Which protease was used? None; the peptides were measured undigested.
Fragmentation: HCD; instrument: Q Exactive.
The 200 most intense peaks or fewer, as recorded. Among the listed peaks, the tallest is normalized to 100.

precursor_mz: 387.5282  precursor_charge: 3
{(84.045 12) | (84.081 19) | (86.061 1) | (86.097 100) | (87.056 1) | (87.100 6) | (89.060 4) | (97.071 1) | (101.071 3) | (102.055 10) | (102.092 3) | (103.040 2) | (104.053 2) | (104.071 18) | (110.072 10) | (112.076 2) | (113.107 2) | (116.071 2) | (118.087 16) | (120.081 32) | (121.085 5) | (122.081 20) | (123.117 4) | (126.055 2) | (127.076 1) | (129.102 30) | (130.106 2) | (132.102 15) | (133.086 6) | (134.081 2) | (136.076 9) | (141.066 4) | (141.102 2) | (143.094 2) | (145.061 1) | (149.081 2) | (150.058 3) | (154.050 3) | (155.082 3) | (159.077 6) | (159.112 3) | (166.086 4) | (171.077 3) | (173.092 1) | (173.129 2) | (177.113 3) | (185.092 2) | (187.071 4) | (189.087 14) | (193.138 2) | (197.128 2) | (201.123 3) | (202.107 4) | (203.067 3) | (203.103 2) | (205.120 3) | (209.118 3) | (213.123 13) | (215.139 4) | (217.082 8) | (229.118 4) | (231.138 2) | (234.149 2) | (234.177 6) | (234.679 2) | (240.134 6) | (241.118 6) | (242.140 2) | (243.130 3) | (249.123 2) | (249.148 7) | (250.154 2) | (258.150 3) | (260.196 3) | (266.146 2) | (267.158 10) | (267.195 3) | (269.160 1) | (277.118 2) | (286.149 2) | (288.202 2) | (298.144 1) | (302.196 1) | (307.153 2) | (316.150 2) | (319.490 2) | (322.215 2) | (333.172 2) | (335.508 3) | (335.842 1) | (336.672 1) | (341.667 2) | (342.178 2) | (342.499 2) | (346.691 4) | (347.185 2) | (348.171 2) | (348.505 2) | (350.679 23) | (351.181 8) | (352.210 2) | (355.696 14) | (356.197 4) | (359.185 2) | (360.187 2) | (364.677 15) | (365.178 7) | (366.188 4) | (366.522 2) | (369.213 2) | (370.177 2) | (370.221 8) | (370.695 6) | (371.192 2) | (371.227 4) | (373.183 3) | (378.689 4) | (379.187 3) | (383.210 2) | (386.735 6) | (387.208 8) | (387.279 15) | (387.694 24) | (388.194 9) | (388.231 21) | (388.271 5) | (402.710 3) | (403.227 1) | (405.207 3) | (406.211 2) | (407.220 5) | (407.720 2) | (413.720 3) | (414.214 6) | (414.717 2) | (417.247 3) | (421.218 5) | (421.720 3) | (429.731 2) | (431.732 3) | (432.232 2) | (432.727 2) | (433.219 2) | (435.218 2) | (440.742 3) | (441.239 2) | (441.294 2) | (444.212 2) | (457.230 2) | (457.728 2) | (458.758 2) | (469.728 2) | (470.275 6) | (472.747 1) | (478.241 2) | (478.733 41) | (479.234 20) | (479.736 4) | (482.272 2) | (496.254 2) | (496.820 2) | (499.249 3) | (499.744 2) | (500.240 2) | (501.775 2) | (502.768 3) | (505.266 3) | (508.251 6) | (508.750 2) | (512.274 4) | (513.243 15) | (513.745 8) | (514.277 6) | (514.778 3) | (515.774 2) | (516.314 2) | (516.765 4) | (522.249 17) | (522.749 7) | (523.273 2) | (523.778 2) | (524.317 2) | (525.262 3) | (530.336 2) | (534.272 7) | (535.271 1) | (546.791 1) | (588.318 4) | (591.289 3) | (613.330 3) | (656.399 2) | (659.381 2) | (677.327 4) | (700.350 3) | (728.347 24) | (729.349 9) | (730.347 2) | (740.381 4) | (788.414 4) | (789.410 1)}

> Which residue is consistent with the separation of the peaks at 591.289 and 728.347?
The interval measures 137.058 and matches histidine (H), residue mass 137.059.

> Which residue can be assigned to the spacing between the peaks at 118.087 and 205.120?
Observed 87.033, residue mass 87.032, matched to serine (S).

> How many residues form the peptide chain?
10 amino acid residues.

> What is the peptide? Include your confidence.
SEARFHIDSV, 0.99

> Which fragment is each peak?
mz,ion
118.087,y1
205.120,y2
359.185,y6++
472.747,y8++
217.082,b2
591.289,b5
728.347,b6
364.677,b6++
421.218,b7++
478.733,b8++
522.249,b9++
469.728,b8-H2O++
513.243,b9-H2O++
189.087,a2
700.350,a6
316.150,int IDS
441.239,int RFH
512.274,int ARFH
84.045,E-H2O immonium
86.097,L/I immonium
102.055,E immonium
110.072,H immonium
120.081,F immonium
87.100,L/I immonium isotope
121.085,F immonium isotope
365.178,b6++ isotope
421.720,b7++ isotope
479.234,b8++ isotope
479.736,b8++ 2nd isotope
513.745,b9-H2O++ isotope
522.749,b9++ isotope
729.349,b6 isotope
730.347,b6 2nd isotope